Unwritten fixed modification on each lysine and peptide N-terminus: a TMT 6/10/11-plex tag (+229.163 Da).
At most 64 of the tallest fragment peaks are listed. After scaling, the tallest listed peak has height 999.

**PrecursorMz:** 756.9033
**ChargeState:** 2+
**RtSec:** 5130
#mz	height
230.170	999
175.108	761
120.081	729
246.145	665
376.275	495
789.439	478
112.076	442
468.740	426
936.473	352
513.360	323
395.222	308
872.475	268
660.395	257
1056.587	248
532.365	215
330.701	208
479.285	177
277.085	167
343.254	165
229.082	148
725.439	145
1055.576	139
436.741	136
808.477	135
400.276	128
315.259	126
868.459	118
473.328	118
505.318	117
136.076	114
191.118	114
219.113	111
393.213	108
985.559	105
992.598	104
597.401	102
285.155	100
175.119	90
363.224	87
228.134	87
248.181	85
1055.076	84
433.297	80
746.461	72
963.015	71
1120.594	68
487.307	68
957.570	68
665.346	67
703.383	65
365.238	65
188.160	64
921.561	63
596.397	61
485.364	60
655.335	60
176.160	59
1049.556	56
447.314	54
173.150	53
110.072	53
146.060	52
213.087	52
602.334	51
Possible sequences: {"LGLM(+15.99)EM(+15.99)IAFAR": "99%"}
Mods: oxidation on M4 and oxidation on M6 | Error: -8.1 ppm | From protein: Glycerol-3-phosphate dehydrogenase [NAD(+)] (GPD1L, A0A9L0TFA7) | Protein positions: 232-242 | Taxon: Equus caballus | Measured neutral mass: 1511.792 Da | Order not fixed by the main ion series: F9-A10
Explained peaks:
120.081,immonium F
175.119,y1+
230.170,whole tag
315.259,a1+
343.254,b1+
400.276,b2+
485.364,a3+
513.360,b3+
596.397,b4-CH4SO+
660.395,b4+
725.439,b5-CH4SO+
789.439,b5+
872.475,b6-CH4SO+
936.473,b6+
985.559,b7-CH4SO+
1049.556,b7+
1120.594,b8+

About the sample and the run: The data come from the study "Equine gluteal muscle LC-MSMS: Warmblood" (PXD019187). Species of origin: Equus caballus. Conditions of this sample: strain: Warmblood; material: gluteus medius muscle; mixed groups: myofibrillar myopathy and control horses in one TMT10 set; extract: RIPA buffer protein extract, tryptic peptides. The peptides result from digestion with trypsin. Measured on Q Exactive HF.